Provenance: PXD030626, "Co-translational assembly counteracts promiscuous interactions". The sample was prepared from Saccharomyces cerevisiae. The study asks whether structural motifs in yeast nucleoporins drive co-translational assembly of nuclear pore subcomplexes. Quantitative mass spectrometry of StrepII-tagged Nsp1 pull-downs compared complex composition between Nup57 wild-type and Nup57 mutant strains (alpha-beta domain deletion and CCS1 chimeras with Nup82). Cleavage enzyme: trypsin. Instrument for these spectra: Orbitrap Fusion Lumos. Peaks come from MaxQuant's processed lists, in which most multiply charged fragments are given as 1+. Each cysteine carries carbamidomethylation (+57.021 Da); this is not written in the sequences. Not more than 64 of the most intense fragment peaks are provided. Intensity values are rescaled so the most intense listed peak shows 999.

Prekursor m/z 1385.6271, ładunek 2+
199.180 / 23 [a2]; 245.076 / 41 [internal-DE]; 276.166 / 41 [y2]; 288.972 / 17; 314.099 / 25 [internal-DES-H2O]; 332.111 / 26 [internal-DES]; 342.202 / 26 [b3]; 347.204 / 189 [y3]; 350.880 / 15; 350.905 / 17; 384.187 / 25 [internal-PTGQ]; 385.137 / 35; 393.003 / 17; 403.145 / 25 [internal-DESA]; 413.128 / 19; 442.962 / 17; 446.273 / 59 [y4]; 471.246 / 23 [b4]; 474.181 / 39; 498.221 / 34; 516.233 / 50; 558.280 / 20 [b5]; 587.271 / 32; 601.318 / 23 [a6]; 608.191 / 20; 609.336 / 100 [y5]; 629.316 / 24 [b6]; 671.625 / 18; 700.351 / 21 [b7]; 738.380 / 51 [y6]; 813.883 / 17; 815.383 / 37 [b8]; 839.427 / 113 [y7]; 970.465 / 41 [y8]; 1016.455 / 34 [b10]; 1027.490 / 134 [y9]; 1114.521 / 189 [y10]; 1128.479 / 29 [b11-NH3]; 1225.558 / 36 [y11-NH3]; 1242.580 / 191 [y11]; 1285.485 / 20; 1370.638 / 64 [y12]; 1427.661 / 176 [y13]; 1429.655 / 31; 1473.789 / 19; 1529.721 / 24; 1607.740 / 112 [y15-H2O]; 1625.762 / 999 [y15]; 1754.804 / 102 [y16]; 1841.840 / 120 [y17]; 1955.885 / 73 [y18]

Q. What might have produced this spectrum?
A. IIDESAADNSEPTGQQSGMTEYVATR (99%)

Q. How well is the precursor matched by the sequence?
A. With a calculated m/z of 1385.6272, the error comes to -0.1 ppm.

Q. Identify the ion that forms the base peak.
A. m/z 1625.762 is labelled y15, which refers to the last 15 residues (PTGQQSGMTEYVATR), charge 1+.

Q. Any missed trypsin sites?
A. No, none.

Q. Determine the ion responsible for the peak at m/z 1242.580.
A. You are looking at y11 at m/z 1242.580, which corresponds to the last 11 residues (QSGMTEYVATR), charge 1+.